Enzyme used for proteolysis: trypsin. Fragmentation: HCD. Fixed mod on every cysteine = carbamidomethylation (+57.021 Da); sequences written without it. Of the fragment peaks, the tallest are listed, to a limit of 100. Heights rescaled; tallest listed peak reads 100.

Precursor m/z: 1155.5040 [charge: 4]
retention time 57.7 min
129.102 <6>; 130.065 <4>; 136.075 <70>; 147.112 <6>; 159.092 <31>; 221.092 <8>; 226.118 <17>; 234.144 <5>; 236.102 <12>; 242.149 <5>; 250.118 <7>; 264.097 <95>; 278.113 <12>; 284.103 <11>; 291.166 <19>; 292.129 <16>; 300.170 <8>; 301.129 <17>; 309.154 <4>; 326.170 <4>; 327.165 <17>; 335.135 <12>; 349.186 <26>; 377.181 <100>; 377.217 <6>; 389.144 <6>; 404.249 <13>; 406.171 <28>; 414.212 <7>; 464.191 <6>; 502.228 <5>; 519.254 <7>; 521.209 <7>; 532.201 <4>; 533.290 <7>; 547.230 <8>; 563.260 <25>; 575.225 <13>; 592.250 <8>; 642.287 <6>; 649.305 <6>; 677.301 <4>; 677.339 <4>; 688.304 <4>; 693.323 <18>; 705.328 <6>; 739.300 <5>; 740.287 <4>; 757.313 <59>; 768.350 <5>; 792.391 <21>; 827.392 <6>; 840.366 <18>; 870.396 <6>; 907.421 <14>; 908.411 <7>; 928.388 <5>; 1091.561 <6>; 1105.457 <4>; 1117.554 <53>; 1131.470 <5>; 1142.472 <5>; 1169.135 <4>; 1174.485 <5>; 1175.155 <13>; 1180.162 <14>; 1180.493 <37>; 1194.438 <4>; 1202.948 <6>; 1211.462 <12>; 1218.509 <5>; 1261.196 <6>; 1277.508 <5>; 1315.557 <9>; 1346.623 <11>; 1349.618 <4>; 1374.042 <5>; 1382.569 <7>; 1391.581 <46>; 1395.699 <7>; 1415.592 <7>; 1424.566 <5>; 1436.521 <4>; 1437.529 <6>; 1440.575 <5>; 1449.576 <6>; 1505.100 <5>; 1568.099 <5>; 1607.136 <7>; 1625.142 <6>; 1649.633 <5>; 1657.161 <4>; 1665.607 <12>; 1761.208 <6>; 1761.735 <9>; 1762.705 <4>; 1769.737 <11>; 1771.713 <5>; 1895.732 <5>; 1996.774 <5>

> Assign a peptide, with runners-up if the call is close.
[+43.0058]-GYIWNYGAIPQTWEDPGHNDKHTGCCGDNDPIDVCEIGSK
Confidence: secure

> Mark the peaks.
ion	m/z
y1-H2O	129.10
immonium Y	136.08
y1	147.11
immonium W	159.09
internal YG	221.09
internal PQ	226.12
y2	234.14
a2	236.10
internal GAI	242.15
internal NY-CO	250.12
b2	264.10
internal NY	278.11
y3	291.17
internal YGA	292.13
internal IW	300.17
internal WN	301.13
internal PQT-H2O	309.15
internal DPI	326.17
internal PQT	327.17
internal NYG	335.14
a3	349.19
b3	377.18
y4	404.25
internal NYGA	406.17
internal IWN	414.21
internal WNY	464.19
internal VCEI	502.23
internal WNYG	521.21
internal TWED	532.20
y5	533.29
b4	563.26
internal PQTWE	642.29
a5	649.31
b5	677.30
y6	693.32
internal PQTWED	757.31
y7	792.39
b6	840.37
y8	907.42
y10	1117.55
y20++	1131.47
y31+++	1180.16
y31+++ M+1	1180.49
y12	1346.62
y25-H2O++	1382.57
y25++	1391.58
y26-NH3++	1440.58
y27-NH3++	1505.10
y31-NH3++	1761.21
y31++	1769.74

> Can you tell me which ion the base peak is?
The ion b3 accounts for m/z 377.181: the first 3 residues (GYI), charge 1+.

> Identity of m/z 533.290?
m/z: 533.290 | Ion: y5 | Description: the last 5 residues (EIGSK), charge 1+

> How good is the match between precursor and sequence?
Error in ppm: +4.8 (calculated m/z 1155.4985).

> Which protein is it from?
Inorganic pyrophosphatase (PPA1, Q15181), residues 89 to 128.